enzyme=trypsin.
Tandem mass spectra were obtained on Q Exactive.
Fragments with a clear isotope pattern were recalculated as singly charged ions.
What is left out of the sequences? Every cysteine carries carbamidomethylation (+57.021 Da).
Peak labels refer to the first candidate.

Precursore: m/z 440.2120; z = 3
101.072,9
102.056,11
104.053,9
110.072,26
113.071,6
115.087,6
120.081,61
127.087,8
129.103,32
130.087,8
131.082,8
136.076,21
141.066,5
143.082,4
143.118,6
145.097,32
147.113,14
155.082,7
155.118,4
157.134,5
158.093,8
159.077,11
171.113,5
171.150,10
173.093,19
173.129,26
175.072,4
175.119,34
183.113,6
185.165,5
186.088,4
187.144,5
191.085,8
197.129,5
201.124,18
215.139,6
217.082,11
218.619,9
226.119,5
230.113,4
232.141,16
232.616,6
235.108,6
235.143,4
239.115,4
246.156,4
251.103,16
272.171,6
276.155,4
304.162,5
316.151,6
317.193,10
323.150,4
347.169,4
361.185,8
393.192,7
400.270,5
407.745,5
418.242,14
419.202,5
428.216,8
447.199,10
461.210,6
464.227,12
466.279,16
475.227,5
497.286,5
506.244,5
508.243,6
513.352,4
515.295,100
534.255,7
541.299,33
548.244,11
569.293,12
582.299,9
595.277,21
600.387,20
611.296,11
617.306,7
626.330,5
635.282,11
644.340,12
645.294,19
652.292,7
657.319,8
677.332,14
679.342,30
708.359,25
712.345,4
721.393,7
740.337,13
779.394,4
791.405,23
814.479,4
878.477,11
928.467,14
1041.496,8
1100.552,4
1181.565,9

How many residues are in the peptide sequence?
Its length is 12 residues.

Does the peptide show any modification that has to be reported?
Yes, it carries oxidation on M1.

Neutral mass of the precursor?
M = (m/z − 1.00728) × 3 = 1317.614 Da.

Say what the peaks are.
515.30 y5, 120.08 imm(F), 175.12 y1, 110.07 imm(H), 791.41 y7, 928.47 y8, 418.24 y4, 740.34 b7-CH4SO, 644.34 y6, 464.23 b5-CH4SO, 102.06 imm(E), 611.30 b6-CH4SO, 317.19 y3, 104.05 imm(M), 191.09 a2, 158.09 y1-NH3, 155.08 b2-CH4SO, 226.12 b3-CH4SO, 497.29 y5-H2O, 626.33 y6-H2O, 1100.55 y10, 246.16 y2

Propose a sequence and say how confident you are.
M[+15.9949]AATHFEPTAAR, almost certain, 99%